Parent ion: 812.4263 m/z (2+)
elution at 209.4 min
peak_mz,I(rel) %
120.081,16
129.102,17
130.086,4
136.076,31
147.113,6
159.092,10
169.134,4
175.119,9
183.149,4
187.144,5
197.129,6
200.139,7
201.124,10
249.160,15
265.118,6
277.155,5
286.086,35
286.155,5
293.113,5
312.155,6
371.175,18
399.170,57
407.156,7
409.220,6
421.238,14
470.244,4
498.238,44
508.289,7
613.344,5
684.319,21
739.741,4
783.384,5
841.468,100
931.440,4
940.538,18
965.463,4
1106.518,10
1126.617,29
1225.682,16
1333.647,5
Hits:
* C(+125.05)GLVWVPHVVAYR 0.99
Mods: N-ethylmaleimide on C1; Formula: C77H114N20O17S; Theoretical neutral mass: 1622.8392 Da; Precursor mass error: -0.7 ppm; Order taken from the database: C1-G2, P7-V9, A11-Y12
Identified fragments: 136.08 is imm Y | 159.09 is imm W | 169.13 is internal VP-CO | 175.12 is y1+ | 197.13 is internal VP | 286.09 is b2+ | 286.16 is internal VW | 371.18 is a3+ | 399.17 is b3+ | 409.22 is y3+ | 421.24 is y7++ | 470.24 is a4+ | 498.24 is b4+ | 508.29 is y4+ | 613.34 is y10++ | 684.32 is b5+ | 783.38 is b6+ | 841.47 is y7+ | 940.54 is y8+ | 1126.62 is y9+ | 1225.68 is y10+

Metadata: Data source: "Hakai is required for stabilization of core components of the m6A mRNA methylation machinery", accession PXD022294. Taxonomy: Drosophila melanogaster. Recorded for this sample: strain: S2R+; material: cells; genotype: control knockdown (lacZ dsRNA). The proteins had been digested by trypsin. The spectra come from Q Exactive Plus, and fragmentation was by HCD.